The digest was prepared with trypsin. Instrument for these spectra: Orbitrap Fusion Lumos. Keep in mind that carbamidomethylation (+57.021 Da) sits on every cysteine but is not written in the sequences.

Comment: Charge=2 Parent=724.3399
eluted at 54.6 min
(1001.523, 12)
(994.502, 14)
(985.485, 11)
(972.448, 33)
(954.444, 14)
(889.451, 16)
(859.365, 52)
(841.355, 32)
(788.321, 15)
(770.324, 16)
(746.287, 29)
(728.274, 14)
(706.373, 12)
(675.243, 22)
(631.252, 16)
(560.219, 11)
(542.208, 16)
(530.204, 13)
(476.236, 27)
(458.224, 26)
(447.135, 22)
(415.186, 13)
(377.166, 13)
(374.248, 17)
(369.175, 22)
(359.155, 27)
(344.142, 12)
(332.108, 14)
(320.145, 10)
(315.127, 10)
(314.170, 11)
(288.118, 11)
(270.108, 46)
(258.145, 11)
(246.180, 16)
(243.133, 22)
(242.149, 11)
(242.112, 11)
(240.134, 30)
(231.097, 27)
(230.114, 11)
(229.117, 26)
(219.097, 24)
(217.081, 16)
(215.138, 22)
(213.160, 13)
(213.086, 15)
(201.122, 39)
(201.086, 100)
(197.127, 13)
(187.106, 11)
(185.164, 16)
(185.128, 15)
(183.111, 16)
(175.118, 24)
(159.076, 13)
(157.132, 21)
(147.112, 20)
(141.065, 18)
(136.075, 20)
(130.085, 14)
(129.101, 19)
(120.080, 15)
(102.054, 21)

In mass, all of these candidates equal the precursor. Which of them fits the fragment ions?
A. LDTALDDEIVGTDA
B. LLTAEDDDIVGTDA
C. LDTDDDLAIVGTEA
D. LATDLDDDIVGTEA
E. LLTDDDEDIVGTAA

Choice C (LDTDDDLAIVGTEA). Ion types: b and y; matched: 1 for A, 0 for B, 10 for C, 7 for D and 0 for E.

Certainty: very high
Peak identities: 102.054 = imm E, 141.065 = internal-GT-H2O, 157.132 = internal-LA-CO, 159.076 = internal-GT, 185.128 = internal-LA, 185.164 = internal-IV-CO, 201.086 = y(2)-H2O+, 201.122 = a(2)+, 213.086 = internal-TE-H2O, 213.160 = internal-IV, 217.081 = internal-DT, 219.097 = y(2)+, 229.117 = b(2)+, 231.097 = internal-TE, 240.134 = internal-VGT-H2O, 258.145 = internal-VGT, 270.108 = internal-GTE-H2O, 288.118 = internal-GTE, 320.145 = y(3)+, 332.108 = internal-DTD, 344.142 = internal-DDL, 359.155 = y(4)-H2O+, 377.166 = y(4)+, 447.135 = internal-DTDD, 458.224 = y(5)-H2O+, 476.236 = y(5)+, 542.208 = b(5)-H2O+, 560.219 = b(5)+, 675.243 = b(6)+, 770.324 = b(7)-H2O+, 788.321 = b(7)+, 841.355 = b(8)-H2O+, 859.365 = b(8)+, 954.444 = b(9)-H2O+, 972.448 = b(9)+, 985.485 = y(10)-H2O+